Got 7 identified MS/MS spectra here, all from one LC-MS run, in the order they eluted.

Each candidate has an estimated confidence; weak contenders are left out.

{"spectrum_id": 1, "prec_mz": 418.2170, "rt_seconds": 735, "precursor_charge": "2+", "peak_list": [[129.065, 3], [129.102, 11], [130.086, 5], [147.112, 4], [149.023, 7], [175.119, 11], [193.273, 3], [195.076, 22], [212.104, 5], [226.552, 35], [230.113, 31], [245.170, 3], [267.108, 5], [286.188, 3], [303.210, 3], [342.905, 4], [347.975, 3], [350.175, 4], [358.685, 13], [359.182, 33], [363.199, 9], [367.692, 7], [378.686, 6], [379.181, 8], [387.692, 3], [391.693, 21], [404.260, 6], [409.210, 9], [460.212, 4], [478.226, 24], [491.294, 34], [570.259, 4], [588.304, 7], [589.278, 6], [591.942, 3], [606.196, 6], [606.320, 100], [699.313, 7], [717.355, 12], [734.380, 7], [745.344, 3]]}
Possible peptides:
#1 TQDSTRK (confidence 0.99)
Ion assignments: 606.32: y5 | 491.29: y4 | 359.18: y6-NH3^2 | 230.11: b2 | 358.69: y6-H2O^2 | 717.36: y6-NH3 | 129.10: y1-H2O | 409.21: precursor-H2O^2 | 367.69: y6^2 | 734.38: y6 | 588.30: y5-H2O | 404.26: y3 | 212.10: b2-H2O | 130.09: y1-NH3 | 460.21: DSTR internal | 147.11: y1 | 303.21: y2 | 286.19: y2-NH3

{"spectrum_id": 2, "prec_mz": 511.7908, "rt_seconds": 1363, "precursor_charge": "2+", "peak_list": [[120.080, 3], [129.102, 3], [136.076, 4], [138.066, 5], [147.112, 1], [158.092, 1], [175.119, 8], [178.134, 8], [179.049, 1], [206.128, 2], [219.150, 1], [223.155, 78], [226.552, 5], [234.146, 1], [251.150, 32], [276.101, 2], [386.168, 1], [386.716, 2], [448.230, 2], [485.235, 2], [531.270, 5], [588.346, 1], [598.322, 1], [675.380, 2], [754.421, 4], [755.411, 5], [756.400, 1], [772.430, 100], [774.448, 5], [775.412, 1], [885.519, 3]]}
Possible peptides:
#1 HIPSSNVLR (confidence 0.99)
Ion assignments: 772.43: y7 | 223.16: a2 | 251.15: b2 | 175.12: y1 | 755.41: y7-NH3 | 754.42: y7-H2O | 885.52: y8 | 675.38: y6 | 485.24: PSSNV internal | 386.72: y7^2 | 158.09: y1-NH3 | 386.17: PSSN internal | 598.32: PSSNVL internal | 588.35: y5

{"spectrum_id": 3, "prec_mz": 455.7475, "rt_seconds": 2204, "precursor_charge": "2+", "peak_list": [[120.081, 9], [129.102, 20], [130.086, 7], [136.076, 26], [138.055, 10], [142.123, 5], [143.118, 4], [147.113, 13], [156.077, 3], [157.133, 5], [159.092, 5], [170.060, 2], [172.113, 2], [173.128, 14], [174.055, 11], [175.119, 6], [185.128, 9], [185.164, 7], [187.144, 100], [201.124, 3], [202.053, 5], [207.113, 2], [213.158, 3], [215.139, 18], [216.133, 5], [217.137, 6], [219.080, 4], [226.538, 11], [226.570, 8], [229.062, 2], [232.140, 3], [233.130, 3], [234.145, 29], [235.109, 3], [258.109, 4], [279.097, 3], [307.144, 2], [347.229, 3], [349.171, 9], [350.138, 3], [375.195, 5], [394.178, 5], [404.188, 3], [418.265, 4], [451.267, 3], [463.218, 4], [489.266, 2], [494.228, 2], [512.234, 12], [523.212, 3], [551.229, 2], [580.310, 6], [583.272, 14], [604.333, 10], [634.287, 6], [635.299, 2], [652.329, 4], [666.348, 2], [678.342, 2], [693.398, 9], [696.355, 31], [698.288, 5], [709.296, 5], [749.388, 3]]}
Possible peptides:
#1 TILAYDSK (confidence 0.99)
Ion assignments: 187.14: a2 | 696.36: y6 | 234.15: y2 | 136.08: immonium Y | 129.10: y1-H2O | 215.14: b2 | 583.27: y5 | 147.11: y1 | 512.23: y4 | 349.17: y3 | 185.13: LA internal | 130.09: y1-NH3 | 216.13: y2-H2O | 157.13: LA-CO internal | 463.22: LAYD internal | 235.11: AY internal | 279.10: YD internal | 678.34: y6-H2O | 207.11: AY-CO internal | 494.23: y4-H2O

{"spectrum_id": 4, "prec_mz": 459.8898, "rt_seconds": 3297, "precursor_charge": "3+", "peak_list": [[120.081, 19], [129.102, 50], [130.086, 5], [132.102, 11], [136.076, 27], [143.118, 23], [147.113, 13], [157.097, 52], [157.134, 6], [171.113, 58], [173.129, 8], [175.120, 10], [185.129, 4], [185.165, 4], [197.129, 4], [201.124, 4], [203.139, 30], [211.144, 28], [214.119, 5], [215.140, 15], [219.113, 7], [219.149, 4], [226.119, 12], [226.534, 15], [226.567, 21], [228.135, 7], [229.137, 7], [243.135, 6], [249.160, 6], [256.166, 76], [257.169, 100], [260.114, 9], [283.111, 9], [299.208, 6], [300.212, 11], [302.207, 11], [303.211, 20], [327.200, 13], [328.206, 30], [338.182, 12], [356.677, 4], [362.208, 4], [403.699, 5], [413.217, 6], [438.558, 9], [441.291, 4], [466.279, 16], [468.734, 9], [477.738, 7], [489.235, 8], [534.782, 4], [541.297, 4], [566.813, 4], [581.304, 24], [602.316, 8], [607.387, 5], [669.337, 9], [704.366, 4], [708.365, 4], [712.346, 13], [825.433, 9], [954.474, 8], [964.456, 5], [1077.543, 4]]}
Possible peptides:
#1 M[Oxidation]YIELMDKYR (confidence 0.99)
Ion assignments: 136.08: immonium Y | 581.30: y4 | 466.28: y3 | 712.35: y5 | 338.18: y2 | 175.12: y1 | 438.56: precursor-CH4SO^3 | 468.73: y7-H2O^2 | 283.11: a2 | 825.43: y6 | 954.47: y7 | 602.32: b5-CH4SO | 489.24: b4-CH4SO | 477.74: y7^2 | 413.22: y6^2 | 356.68: y5^2

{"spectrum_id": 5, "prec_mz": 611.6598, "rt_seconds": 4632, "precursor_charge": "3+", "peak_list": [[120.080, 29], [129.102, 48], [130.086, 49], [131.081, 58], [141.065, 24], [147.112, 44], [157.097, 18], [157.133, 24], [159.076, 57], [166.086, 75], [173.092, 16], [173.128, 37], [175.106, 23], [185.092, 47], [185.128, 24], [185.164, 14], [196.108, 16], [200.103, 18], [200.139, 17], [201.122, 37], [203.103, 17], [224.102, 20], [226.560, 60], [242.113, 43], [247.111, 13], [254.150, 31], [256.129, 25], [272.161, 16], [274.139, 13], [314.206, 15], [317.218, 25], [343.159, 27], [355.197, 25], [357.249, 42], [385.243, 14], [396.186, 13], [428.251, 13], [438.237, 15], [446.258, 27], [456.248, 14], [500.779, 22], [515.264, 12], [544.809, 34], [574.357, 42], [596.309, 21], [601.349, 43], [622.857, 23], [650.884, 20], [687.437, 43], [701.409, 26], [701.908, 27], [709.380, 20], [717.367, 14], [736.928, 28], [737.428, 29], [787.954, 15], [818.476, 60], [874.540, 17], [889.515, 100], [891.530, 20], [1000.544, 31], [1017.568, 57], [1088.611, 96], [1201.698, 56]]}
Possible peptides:
#1 VM[Oxidation]NIDPC[Carbamidomethyl]LFEKIPIK (confidence 0.90)
Ion assignments: 130.09: y1-NH3 | 129.10: y1-H2O | 147.11: y1 | 357.25: y3 | 120.08: immonium F | 622.86: y10^2 | 874.54: y7 | 247.11: b2

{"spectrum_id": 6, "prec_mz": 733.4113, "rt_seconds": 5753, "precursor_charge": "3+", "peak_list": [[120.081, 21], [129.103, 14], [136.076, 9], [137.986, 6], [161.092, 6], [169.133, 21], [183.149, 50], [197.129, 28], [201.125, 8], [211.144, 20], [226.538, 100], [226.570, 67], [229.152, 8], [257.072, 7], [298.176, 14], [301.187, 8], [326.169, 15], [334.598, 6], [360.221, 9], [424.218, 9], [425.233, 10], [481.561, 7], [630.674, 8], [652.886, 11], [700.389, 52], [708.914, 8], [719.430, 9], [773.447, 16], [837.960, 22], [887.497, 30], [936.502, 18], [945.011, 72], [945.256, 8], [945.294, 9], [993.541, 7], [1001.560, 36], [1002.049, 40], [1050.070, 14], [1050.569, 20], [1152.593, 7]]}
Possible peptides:
#1 VPIDVEEILKDLDKYRPR (confidence 0.90)
Ion assignments: 945.01: y15^2 | 700.39: y17^3 | 1001.56: y16^2 | 887.50: y14^2 | 197.13: b2 | 837.96: y13^2 | 169.13: a2 | 1050.57: y17^2 M+1 | 936.50: y15-NH3^2 | 773.45: y12^2 | 326.17: PID internal | 1050.07: y17^2 | 425.23: b4 | 360.22: y5^2 | 136.08: immonium Y | 719.43: y5 | 708.91: y11^2

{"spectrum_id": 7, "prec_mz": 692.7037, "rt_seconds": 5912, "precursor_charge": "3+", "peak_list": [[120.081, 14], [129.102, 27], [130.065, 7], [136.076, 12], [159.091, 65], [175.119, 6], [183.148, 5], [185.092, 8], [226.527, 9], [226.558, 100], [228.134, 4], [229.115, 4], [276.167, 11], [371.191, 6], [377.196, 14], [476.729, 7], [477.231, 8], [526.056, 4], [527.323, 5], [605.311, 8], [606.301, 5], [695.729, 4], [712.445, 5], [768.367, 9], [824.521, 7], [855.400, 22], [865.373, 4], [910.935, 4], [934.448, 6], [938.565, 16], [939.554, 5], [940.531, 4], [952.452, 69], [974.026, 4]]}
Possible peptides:
#1 IKVDIAALNWPSYLDAMR (confidence 0.90)
Ion assignments: 952.45: y8 | 159.09: immonium W | 855.40: y7 | 938.57: b9 | 377.20: y3 | 136.08: immonium Y | 768.37: y6 | 605.31: y5 | 185.09: PS internal | 824.52: b8 | 476.73: y8^2 | 934.45: y8-H2O | 175.12: y1 | 371.19: DIAA internal | 229.12: DI internal | 228.13: LN internal

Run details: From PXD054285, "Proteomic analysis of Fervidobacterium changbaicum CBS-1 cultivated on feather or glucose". Sample species: Fervidobacterium changbaicum. Sample details: strain: CBS-1; genome: CP026721. Digested with trypsin. Acquisition was done on Orbitrap Exploris 480.